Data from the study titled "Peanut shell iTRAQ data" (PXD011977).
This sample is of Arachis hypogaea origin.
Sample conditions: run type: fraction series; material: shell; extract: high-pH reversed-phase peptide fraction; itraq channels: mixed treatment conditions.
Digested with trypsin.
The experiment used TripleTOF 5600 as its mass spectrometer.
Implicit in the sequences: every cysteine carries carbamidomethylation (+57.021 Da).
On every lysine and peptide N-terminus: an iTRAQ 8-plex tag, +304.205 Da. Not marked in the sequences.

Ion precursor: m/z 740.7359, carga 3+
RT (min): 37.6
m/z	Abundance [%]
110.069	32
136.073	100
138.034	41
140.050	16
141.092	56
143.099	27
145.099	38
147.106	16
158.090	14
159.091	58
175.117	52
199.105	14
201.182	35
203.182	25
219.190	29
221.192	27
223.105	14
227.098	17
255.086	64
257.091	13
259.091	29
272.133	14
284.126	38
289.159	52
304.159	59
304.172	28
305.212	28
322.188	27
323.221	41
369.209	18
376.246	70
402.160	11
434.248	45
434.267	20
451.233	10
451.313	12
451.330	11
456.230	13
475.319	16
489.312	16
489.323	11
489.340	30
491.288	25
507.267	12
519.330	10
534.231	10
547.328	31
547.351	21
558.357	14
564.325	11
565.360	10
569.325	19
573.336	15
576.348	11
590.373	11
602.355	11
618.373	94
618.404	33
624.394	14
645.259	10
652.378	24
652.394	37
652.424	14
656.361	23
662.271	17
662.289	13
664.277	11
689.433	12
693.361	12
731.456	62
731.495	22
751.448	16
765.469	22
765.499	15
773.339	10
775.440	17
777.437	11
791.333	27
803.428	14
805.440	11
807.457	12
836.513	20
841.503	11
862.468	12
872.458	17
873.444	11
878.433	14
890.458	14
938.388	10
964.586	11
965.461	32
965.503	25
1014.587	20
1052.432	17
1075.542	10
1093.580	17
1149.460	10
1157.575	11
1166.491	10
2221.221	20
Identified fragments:
y1+ 175.12
y2+ 322.19
y3+ 451.23
y4+ 564.33
y5+ 693.36
y7+ 878.43
y8+ 965.46
b1+ 434.25
b3+ 618.37
b4+ 731.46
b7+ 1014.59
y1-NH3+ 158.09
a3+ 590.37
tag ion 305.21
Proposed sequence: ELALPEGIQSGQEIEFR [near certain, 99%]
Elemental formula: C91[13C]7H158N25[15N]O32 | Calculated monoisotopic mass: 2219.1741 Da | Error: +5.3 ppm | Explained intensity: 18% | Bond coverage: 11 of 16 | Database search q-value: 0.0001 | Protein: 4-alpha-glucanotransferase (Ahy_B06g083622, A0A444YQ95) | Residues: 95-111 | Observed mass: 2219.186 Da